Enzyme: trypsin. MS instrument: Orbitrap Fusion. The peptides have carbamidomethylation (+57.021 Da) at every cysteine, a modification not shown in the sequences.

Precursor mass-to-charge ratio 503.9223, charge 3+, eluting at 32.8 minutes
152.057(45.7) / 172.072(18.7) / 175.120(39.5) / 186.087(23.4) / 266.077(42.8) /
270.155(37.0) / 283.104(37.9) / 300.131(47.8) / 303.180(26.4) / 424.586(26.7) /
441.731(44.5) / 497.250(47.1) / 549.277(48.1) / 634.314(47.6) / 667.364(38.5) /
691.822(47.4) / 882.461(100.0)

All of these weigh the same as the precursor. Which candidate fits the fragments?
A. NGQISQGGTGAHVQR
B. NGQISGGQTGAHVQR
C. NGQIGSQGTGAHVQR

A

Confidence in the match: very strong, 99%
Annotation: y9 882.461, y11(2+) 549.277, b3 300.131, y10-NH3(2+) 497.250, y9(2+) 441.731, y1 175.120, y6 667.364, b3-NH3 283.104, y4(2+) 270.155, y2 303.180, GQ internal 186.087, b2 172.072